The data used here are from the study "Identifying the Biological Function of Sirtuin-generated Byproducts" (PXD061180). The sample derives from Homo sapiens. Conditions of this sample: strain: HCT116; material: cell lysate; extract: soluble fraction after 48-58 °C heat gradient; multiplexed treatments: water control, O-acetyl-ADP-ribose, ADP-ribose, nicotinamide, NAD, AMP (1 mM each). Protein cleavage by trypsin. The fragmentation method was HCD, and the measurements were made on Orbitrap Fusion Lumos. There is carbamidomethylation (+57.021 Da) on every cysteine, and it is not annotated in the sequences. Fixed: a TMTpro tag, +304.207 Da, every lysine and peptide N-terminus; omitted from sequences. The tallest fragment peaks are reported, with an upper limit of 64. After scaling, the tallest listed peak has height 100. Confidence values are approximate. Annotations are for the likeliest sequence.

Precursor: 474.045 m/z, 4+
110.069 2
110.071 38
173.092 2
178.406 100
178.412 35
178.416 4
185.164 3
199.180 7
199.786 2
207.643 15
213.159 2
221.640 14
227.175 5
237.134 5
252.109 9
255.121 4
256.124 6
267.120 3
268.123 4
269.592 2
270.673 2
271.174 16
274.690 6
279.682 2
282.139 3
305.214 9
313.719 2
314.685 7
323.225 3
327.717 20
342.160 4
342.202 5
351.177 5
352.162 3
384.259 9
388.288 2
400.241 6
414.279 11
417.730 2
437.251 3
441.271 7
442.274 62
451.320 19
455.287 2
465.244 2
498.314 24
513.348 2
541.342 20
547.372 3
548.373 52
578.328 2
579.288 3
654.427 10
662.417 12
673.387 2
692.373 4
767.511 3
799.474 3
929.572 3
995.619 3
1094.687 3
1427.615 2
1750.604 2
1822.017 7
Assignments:
110.071 immonium H
185.164 int. VL-CO
199.180 int. LL-CO
213.159 int. VL
221.640 b1++
227.175 int. LL
237.134 int. VH
252.109 int. HN
271.174 b2++
274.690 y2++
305.214 whole tag
327.717 b3++
342.202 int. LID
351.177 int. VHN
352.162 int. DVH
384.259 b4++
400.241 y4++
414.279 a1
441.271 int. LIDV
442.274 b1
451.320 y1
455.287 int. LLID
465.244 int. IDVH
498.314 b6++
513.348 a2
541.342 b2
548.373 y2
654.427 b3
662.417 y3
767.511 b4
799.474 y4
995.619 b6
1094.687 b7
Top candidate: HVLLIDVHNPK
Assignment confidence: firm
PTMs: only the fixed ones
Bonds covered: 9 of 10
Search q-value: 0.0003
Protein: Peptidyl-prolyl cis-trans isomerase FKBP10 (FKBP10, Q96AY3)
Residues: 255-265
Species: Homo sapiens
Precursor neutral mass: 1892.151 Da
Residues whose order the peaks leave open: I5-D6